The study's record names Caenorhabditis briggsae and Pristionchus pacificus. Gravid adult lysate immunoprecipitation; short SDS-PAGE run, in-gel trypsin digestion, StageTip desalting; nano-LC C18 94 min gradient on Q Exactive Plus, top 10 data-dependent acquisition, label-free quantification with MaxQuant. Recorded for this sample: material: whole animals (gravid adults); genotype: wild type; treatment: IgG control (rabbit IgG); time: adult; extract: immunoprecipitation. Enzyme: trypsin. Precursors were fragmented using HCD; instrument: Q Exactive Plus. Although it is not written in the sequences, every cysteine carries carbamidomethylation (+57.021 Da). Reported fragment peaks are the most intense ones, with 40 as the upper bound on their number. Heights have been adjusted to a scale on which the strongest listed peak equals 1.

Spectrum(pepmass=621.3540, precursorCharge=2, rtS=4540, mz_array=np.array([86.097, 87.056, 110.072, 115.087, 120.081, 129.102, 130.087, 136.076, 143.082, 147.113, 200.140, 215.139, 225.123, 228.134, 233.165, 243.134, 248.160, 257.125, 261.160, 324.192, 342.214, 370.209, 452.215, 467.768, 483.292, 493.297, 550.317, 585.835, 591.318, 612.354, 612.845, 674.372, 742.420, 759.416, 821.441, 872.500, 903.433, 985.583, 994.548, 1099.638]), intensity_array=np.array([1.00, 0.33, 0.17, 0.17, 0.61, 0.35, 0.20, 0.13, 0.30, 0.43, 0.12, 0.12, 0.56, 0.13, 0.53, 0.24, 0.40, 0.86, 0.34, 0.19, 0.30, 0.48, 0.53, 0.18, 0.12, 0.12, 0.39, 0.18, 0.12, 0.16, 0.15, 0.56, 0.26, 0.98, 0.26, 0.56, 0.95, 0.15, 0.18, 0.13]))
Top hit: AANLLHGLGFTK (almost certain, 99%)
Modifications: none; Formula: C57H92N16O15; Calculated mass: 1240.6928 Da; Precursor error: +0.5 ppm; Bond coverage: 7 of 11; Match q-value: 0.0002; Protein: Abcf-2 (WBGene00278445, A0A2A6BW43); Location: 197-208; Protein's organism: Pristionchus pacificus; Neutral mass: 1240.693 Da
Fragment ions:
y1	147.113
y2	248.160
y7	759.416
y8	872.500
y9	985.583
y9²⁺	493.297
y10²⁺	550.317
y11²⁺	585.835
b2	143.082
b3	257.125
b4	370.209
b5	483.292
b10	994.548
y1-H2O	129.102
y1-NH3	130.087
a2	115.087
a4	342.214
p-H2O²⁺	612.354
p-NH3²⁺	612.845
int NL-CO	200.140
int NL	228.134
imm L/I	86.097
imm N	87.056
imm H	110.072
imm F	120.081